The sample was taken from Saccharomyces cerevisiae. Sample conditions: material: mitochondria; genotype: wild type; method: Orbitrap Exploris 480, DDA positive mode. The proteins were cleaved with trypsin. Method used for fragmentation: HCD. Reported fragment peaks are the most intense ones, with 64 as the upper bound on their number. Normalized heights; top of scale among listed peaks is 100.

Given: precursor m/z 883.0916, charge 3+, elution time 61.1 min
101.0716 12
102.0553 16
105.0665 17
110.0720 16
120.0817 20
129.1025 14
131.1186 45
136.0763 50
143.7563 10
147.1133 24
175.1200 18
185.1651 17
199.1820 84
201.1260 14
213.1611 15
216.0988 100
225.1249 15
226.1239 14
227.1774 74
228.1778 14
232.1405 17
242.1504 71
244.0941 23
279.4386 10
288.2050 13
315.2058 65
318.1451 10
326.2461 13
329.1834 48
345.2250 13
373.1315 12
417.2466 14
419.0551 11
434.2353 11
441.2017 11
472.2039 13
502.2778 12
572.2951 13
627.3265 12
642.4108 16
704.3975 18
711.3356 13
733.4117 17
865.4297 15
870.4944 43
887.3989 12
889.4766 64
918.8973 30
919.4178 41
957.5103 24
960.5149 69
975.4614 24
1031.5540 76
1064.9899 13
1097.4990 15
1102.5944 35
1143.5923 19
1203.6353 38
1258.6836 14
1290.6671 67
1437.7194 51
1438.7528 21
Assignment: ILVENEIGDENYDWSHM[+15.9949]LQIGR
Certainty: very high, 99%
Lower-ranked matches: none close
Mods: oxidation on M17; Formula: C115H175N31O39S; Calculated monoisotopic mass: 2646.2384 Da; Share of listed intensity explained: 27%; Bond coverage: 11 of 21; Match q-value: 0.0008; Taxon: Saccharomyces cerevisiae; Observed mass: 2646.253 Da
Explained peaks: y1 = 175.1200 | y2 = 232.1405 | y3 = 345.2250 | y6 = 733.4117 | y8 = 957.5103 | y9 = 1143.5923 | y9(2+) = 572.2951 | y11(2+) = 711.3356 | y15(2+) = 918.8973 | y16(2+) = 975.4614 | b2 = 227.1774 | b3 = 326.2461 | a2 = 199.1820 | internal VENE = 472.2039 | Q immonium = 101.0716 | E immonium = 102.0553 | H immonium = 110.0720 | Y immonium = 136.0763